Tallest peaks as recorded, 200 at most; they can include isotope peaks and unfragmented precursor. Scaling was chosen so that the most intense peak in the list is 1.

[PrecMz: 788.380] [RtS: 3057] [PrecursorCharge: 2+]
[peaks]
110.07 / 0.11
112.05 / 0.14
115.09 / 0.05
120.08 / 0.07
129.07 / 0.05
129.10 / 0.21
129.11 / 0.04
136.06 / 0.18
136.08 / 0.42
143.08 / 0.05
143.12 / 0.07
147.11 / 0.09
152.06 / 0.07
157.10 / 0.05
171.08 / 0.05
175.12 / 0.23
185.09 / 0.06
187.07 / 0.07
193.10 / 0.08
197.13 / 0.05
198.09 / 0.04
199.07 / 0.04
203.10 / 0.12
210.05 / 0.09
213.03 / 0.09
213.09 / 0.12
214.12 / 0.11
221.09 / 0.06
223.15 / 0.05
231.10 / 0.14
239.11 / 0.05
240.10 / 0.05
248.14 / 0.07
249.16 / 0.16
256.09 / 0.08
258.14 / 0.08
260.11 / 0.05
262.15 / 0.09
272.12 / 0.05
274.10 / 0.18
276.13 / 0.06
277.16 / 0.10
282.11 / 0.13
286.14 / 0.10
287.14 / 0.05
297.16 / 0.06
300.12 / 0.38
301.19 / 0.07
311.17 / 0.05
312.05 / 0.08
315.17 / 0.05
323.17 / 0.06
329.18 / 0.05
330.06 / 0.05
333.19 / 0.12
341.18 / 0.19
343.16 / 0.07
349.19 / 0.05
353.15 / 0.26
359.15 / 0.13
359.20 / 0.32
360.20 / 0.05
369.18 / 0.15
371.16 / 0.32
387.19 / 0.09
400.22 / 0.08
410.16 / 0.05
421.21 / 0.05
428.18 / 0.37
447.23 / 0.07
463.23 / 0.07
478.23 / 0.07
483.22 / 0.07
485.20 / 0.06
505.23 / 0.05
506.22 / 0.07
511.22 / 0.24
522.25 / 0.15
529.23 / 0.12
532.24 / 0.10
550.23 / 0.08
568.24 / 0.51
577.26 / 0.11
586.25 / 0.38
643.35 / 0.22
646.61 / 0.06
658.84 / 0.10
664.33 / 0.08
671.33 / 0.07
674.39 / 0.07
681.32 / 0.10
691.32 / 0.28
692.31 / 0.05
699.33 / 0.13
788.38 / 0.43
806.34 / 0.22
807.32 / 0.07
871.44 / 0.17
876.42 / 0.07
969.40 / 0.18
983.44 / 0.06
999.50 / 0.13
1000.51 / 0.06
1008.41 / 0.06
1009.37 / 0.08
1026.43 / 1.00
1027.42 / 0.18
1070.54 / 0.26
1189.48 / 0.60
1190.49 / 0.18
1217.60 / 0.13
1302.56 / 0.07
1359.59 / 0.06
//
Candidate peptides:
- TEQFAQNNPVNGTR (0.99)
Modifications: none; Elemental formula: C65H102N22O24; Theoretical neutral mass: 1574.7437 Da; Matched intensity: 19%; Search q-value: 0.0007; Species: Caenorhabditis elegans; Observed mass: 1574.745 Da; Residues whose order the peaks leave open: T1-E2, P9-V10, G12-T13
Peak assignments:
- 120.08: immonium F
- 129.11: immonium R
- 175.12: y1
- 203.10: a2
- 213.09: b2-H2O
- 231.10: b2
- 333.19: y3
- 359.15: b3
- 447.23: y4
- 478.23: a4
- 506.22: b4
- 577.26: b5
- 643.35: y6
- 664.33: y12-H2O++
- 788.38: prec++
- 871.44: y8
- 999.50: y9
- 1000.51: y9 iso1
- 1070.54: y10
- 1217.60: y11

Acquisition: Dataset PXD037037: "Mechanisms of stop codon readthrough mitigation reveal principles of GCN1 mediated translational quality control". Species in the dataset: Caenorhabditis elegans and Homo sapiens. Protease: trypsin. The instrument in this experiment was Q Exactive HF; ions were fragmented by HCD.